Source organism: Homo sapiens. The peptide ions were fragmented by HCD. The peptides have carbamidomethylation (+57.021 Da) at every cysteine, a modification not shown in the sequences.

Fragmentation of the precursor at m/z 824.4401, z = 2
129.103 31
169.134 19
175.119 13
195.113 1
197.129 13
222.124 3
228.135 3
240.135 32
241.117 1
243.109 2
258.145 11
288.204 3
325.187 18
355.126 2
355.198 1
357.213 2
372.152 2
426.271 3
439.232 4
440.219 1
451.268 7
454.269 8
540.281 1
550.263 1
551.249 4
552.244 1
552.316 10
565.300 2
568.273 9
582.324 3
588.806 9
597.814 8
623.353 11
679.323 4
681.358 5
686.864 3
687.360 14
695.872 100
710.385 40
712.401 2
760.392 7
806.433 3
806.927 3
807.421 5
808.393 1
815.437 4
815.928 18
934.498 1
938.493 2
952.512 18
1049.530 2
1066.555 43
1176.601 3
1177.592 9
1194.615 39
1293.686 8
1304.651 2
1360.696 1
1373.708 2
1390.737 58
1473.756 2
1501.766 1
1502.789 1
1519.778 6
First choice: KEPVQNEISATYIR
Match confidence: firm, 99%
Precursor mass error: +1.7 ppm | Bonds covered: 12 of 13 | From protein: Nicotinamide/nicotinic acid mononucleotide adenylyltransferase 3 (NMNAT3, Q96T66) | Taxon: Homo sapiens | Observed mass: 1646.866 Da | Stretches of unproven order: E7-I8
Fragment annotation: 169.134: internal-PV-CO; 175.119: y1; 197.129: internal-PV; 228.135: internal-VQ; 240.135: b2-H2O; 241.117: b2-NH3; 243.109: internal-QN; 258.145: b2; 288.204: y2; 325.187: internal-PVQ; 355.198: b3; 372.152: internal-QNE; 426.271: a4; 439.232: internal-PVQN; 451.268: y3; 454.269: b4; 552.316: y4; 565.300: b5-NH3; 568.273: internal-PVQNE; 582.324: b5; 588.806: y10-H2O²⁺; 597.814: y10²⁺; 623.353: y5; 681.358: internal-PVQNEI; 686.864: y12-H2O²⁺; 687.360: y12-NH3²⁺; 695.872: y12²⁺; 710.385: y6; 760.392: y13²⁺; 808.393: b7-NH3; 815.437: parent-H2O²⁺; 815.928: parent-NH3²⁺; 934.498: y8-H2O; 938.493: b8; 952.512: y8; 1049.530: y9-NH3; 1066.555: y9; 1176.601: y10-H2O; 1177.592: y10-NH3; 1194.615: y10; 1293.686: y11; 1373.708: y12-NH3; 1390.737: y12; 1473.756: b13; 1501.766: y13-H2O; 1519.778: y13